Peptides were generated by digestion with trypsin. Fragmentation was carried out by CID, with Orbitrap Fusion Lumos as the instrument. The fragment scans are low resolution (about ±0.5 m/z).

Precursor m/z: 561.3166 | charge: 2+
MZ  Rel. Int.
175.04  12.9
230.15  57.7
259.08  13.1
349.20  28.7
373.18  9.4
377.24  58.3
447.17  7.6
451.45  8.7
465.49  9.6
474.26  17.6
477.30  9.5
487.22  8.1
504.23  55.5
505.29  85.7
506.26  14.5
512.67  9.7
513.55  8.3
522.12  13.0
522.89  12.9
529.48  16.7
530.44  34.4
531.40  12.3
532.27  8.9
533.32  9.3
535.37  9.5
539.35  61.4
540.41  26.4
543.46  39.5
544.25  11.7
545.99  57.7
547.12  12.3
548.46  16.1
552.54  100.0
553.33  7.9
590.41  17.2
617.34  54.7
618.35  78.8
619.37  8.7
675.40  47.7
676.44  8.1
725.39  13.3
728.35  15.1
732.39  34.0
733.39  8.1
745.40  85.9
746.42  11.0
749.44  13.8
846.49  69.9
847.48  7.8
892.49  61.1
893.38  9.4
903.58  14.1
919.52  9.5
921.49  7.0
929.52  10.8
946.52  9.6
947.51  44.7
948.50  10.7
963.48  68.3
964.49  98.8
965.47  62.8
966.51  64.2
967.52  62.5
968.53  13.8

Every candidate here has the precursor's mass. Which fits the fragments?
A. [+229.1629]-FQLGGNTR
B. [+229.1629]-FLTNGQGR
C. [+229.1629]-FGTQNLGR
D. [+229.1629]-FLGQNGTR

A
b and y ions matched in the spectrum: 13 for A, 6 for B, 7 for C and 9 for D.

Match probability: 99%
Peaks accounted for: 552.54 prec-H2O 2+ | 745.40 y7 | 505.29 b2 | 618.35 b3 | 846.49 b6 | 377.24 b1 | 504.23 y5 | 617.34 y6 | 675.40 b4 | 947.51 b7 | 732.39 b5 | 349.20 a1 | 590.41 a3 | 728.35 y7-NH3 | 506.26 b2 13C | 175.04 y1 | 746.42 y7 13C | 929.52 b7-H2O | 948.50 b7 13C | 477.30 a2 | 919.52 a7 | 373.18 y3-NH3 or y7 2+ | 619.37 b3 13C | 733.39 b5 13C | 676.44 b4 13C | 487.22 b2-H2O or y5-NH3 | 847.48 b6 13C | 447.17 y4